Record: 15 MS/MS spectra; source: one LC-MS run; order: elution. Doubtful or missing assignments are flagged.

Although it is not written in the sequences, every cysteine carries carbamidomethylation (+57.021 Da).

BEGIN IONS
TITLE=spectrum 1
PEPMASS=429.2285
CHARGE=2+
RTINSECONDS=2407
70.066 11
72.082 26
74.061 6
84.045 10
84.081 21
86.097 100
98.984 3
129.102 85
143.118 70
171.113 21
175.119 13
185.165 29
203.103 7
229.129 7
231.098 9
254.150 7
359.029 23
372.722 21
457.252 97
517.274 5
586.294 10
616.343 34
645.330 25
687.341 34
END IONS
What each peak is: y1 (175.12) | y4 (457.25) | y4++ (229.13) | y5 (586.29) | y6 (687.34) | b2 (171.11) | b3-H2O (254.15) | a2 (143.12) | internal-TE-CO (203.10) | internal-TE (231.10) | Imm-P (70.07) | Imm-T (74.06) | Imm-E-H2O (84.05) | Imm-L/I (86.10)
Best match: GLTEPNAR [strong]
Organism: Pseudomonas putida

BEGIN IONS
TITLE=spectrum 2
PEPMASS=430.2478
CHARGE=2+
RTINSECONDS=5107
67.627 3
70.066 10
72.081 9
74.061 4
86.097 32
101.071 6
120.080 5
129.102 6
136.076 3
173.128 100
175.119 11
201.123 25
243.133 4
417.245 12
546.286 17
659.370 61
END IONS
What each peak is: y1 (175.12) | y3 (417.25) | y4 (546.29) | y5 (659.37) | b2 (201.12) | a1 (74.06) | a2 (173.13) | internal-IE (243.13) | Imm-V (72.08) | Imm-L/I (86.10)
Best match: TVIELER [moderate]

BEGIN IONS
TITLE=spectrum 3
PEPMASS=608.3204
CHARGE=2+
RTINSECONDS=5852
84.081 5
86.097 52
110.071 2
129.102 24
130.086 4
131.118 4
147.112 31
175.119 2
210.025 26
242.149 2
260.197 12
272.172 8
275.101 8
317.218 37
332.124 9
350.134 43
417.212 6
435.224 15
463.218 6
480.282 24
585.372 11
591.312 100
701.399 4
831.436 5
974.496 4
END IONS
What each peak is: nothing assigned
Best match: none found

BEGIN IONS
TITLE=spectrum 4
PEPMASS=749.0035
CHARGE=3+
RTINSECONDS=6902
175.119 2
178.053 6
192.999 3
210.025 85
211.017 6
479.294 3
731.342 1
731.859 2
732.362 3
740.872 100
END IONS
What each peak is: nothing assigned
Best match: unidentified

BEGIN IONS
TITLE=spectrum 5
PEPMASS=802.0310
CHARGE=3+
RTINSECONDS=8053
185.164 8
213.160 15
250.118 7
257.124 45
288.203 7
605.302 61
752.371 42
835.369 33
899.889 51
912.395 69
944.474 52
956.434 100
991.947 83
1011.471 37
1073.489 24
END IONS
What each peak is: nothing assigned
Best match: none found

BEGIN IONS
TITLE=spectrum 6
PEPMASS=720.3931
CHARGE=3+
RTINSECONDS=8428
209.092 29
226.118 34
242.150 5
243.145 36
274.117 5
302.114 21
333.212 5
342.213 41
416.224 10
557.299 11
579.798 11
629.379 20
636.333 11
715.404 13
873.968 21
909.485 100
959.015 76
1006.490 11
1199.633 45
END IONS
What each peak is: y3 (333.21) | y12++ (629.38) | y17++ (873.97) | y18++ (909.49) | y19++ (959.02) | b2 (243.15) | b3 (342.21) | b2-NH3 (226.12)
Best match: NKVATTGDDAREGLTAIISVK [strong]

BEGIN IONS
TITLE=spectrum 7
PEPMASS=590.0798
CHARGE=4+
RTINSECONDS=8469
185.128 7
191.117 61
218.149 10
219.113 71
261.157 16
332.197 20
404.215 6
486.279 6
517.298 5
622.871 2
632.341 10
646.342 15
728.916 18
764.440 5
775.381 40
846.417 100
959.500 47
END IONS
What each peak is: y2 (261.16) | y11++ (622.87) | y13++ (728.92) | y13+++ (486.28) | y14++ (764.44) | b6 (632.34)
Best match: IKAGFDPTAPDLHLGHTVLINK [weak]

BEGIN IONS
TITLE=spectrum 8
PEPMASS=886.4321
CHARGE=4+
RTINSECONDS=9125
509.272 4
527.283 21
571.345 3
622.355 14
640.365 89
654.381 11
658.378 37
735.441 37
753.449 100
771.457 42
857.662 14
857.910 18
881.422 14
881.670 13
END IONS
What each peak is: nothing assigned
Best match: no confident match

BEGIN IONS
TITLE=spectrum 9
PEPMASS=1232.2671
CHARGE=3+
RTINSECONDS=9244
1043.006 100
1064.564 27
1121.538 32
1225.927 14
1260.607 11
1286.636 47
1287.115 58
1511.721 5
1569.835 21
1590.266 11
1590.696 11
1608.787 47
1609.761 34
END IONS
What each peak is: nothing assigned
Best match: none found

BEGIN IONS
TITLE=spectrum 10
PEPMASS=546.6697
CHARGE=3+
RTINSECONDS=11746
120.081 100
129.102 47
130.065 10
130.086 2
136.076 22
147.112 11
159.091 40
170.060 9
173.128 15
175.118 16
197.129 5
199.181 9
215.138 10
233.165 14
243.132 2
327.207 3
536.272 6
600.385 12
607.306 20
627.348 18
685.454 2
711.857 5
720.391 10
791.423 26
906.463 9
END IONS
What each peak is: nothing assigned
Best match: no reliable match

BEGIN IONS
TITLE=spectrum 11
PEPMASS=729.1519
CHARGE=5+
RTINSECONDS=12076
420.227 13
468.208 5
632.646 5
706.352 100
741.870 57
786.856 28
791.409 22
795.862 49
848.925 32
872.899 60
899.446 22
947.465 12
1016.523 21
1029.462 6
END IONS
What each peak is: nothing assigned
Best match: none found

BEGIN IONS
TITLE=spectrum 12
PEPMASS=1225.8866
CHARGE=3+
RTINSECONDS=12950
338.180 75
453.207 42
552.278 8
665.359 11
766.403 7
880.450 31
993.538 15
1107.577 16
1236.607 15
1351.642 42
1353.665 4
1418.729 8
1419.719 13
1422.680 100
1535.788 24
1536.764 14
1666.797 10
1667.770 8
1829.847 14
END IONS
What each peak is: y2 (338.18) | y3 (453.21) | y4 (552.28) | y5 (665.36) | y6 (766.40) | y7 (880.45) | y8 (993.54) | y9 (1107.58) | y10 (1236.61) | y11 (1351.64) | y12 (1422.68)
Best match: EKFIENGGPNGGDGGDGGSVYM[Oxidation]VADENLNTLVDYR [strong]

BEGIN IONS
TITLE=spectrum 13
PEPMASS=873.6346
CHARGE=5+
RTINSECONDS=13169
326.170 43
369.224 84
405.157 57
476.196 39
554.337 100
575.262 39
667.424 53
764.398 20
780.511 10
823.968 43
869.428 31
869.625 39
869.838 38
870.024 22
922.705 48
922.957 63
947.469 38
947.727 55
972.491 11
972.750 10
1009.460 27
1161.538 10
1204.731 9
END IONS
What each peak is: y3 (369.22) | y5 (554.34) | y6 (667.42) | y7 (780.51) | b3 (405.16) | b4 (476.20) | b5 (575.26) | b11 (1161.54) | p-H2O^5 (870.02)
Best match: CPFAVVGEATEEPQLTVTDSHFGNTPVDM[Oxidation]PLEVLLGKPPR [weak]

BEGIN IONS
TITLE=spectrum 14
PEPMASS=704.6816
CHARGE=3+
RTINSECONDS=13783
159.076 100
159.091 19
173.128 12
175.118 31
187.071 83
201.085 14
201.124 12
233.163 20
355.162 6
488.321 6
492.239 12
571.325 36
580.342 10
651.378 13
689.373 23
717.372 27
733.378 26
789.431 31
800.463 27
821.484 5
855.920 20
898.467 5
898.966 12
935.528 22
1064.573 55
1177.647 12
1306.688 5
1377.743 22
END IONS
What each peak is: nothing assigned
Best match: unidentified

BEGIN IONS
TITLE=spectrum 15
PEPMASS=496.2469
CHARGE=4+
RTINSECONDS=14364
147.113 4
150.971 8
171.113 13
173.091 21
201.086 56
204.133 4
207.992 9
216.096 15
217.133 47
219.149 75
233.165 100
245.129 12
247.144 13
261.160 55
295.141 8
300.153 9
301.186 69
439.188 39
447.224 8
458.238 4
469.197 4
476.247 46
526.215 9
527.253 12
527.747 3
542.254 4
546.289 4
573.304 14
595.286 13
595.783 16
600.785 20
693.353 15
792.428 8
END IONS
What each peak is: y1 (147.11) | y2 (261.16) | b2 (201.09) | b4 (447.22) | a2 (173.09)
Best match: AEFVHSSRTMKNFWNK [weak]

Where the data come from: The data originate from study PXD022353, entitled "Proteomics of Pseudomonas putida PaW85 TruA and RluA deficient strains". The sample was taken from Pseudomonas putida KT2440. Recorded for this sample: strain: PaW85 (KT2440 isogenic); material: whole cells; genotype: rluA deletion; medium: M9 glucose + casamino acids; time: mid-log phase. Digest: trypsin. The instrument used was LTQ Orbitrap XL.